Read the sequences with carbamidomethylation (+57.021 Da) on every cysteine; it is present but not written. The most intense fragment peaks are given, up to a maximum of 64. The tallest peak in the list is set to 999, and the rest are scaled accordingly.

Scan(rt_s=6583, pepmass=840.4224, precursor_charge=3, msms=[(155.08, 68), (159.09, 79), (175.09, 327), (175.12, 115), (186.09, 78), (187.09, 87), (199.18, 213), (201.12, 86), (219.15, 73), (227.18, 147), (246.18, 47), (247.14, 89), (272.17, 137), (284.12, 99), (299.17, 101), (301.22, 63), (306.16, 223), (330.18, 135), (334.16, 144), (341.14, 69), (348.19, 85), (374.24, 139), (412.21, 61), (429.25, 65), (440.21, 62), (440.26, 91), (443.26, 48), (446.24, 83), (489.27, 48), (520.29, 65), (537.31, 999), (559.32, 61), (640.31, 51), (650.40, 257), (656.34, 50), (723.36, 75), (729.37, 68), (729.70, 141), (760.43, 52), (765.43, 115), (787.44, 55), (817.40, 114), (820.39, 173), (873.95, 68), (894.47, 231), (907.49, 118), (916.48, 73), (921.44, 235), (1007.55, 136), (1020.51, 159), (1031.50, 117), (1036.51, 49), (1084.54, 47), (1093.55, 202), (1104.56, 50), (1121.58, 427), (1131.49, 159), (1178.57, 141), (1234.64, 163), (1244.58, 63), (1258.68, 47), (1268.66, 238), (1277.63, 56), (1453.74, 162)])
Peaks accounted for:
- 159.09: imm. W
- 246.18: y2
- 306.16: a2
- 334.16: b2
- 374.24: y4
- 489.27: y5
- 729.37: y22+++
- 729.70: y22+++ 13C
- 760.43: y8
- 873.95: y17++
- 907.49: y9
- 1036.51: y21-NH3++
- 1084.54: y22-H2O++
- 1093.55: y22++
- 1178.57: b23-NH3++
- 1258.68: y12
Top hit: FWPGEGVGMGKDHTIFATVDGAVK - 0.90
Modifications: none
Calculated mass: 2518.2315 Da
Error: +5.5 ppm
Matched intensity: 19%
Backbone bonds with an ion: 8 of 23
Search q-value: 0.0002
Protein: Large ribosomal subunit protein bL27 (rpmA, Q5LRY1)
Position in protein: 45-68
Taxon: Ruegeria pomeroyi
Observed mass: 2518.245 Da
Likely co-fragmented peptide: ILGQFNLEDIPPAPR (2+), giving y1 175.12, b2 227.18, y2 272.17, y4 440.26, y5 537.31, b5 559.32, y6 650.40, y7 765.43, y8 894.47, y9 1007.55, y11 1268.66, y13 1453.74

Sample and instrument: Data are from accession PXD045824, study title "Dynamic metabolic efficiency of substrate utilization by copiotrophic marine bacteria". Species listed for the study: Alteromonas macleodii and Ruegeria pomeroyi DSS-3. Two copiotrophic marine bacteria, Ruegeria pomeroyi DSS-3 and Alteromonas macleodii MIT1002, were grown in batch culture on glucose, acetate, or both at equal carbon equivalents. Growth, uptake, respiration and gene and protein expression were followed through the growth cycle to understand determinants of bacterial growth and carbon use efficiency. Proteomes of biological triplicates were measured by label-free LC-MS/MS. Experimental condition: strain: DSS-3; material: cells; medium: glucose + acetate. Proteins were subjected to digestion with trypsin. Which instrument? Orbitrap Fusion.